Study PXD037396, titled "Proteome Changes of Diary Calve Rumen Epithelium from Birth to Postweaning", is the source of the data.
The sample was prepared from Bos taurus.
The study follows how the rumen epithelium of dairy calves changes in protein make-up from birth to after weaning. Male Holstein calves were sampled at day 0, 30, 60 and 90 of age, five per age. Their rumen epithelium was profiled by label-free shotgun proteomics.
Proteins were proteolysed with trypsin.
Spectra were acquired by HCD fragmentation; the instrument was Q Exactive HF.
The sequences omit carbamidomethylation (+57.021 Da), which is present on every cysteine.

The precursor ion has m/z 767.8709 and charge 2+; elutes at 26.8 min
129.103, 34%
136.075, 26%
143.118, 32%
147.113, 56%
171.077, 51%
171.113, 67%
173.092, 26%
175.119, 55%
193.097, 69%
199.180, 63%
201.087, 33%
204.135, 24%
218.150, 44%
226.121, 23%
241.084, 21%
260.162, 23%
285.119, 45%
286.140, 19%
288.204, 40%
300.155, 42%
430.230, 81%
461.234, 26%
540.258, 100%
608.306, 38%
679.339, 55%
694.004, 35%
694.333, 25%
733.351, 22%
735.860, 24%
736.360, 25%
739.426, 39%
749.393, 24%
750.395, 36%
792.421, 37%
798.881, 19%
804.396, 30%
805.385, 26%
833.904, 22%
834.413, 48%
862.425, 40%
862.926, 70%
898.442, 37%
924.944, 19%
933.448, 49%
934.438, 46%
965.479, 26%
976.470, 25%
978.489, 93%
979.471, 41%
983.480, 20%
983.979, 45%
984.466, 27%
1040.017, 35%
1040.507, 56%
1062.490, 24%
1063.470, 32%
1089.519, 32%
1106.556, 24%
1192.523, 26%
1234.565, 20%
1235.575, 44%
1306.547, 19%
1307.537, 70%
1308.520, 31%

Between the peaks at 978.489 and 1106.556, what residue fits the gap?
Measured gap 128.067 versus residue mass 128.059: a match to glutamine (Q).

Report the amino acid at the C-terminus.
The residue is lysine (K).

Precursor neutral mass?
Using (m/z − 1.00728) × 2, the mass is 1533.727 Da.

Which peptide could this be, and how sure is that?
  VAEEQGELAFQDAK: confident

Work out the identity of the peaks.
978.489: y9
171.113: b2
147.113: y1
679.339: y6
218.150: y2
1235.575: y11
300.155: b3
608.306: y5
792.421: y7
129.103: y1-H2O
143.118: a2
1089.519: y10-NH3
461.234: y4
1106.556: y10